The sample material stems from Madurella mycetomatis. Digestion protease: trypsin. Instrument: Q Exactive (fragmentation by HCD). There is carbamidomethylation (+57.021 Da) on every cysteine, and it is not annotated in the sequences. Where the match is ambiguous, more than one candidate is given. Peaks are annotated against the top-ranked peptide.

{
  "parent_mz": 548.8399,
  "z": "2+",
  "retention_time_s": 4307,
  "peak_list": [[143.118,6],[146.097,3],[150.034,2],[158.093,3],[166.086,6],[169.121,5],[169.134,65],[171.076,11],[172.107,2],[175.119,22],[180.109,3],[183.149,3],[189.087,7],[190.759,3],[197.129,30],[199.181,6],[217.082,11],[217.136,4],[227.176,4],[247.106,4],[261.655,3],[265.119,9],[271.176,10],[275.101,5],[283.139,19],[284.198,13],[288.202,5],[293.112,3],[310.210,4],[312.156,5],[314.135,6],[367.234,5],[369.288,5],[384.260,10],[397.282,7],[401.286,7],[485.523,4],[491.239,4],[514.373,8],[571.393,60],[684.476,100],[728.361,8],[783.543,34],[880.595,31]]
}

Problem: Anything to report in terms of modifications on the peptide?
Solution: None.

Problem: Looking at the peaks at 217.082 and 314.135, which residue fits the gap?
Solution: Observed 97.053, residue mass 97.053, matched to proline (P).

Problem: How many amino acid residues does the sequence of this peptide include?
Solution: The peptide is 10 residues long.

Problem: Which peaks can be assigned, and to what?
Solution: y(1)-17 = 158.09, internal PV-28 = 169.13, y(1) = 175.12, a(2) = 189.09, internal PV = 197.13, internal IL-28 = 199.18, b(2) = 217.08, internal IL = 227.18, y(2)-17 = 271.18, internal LGI = 284.20, y(2) = 288.20, internal PVL = 310.21, internal DPV = 312.16, b(3) = 314.14, internal PVLG = 367.23, y(3)-17 = 384.26, internal LGIL = 397.28, y(3) = 401.29, y(4) = 514.37, y(5) = 571.39, y(6) = 684.48, y(7) = 783.54, y(8) = 880.60

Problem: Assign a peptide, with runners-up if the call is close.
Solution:
#1 TDPVLGILLR (near certain)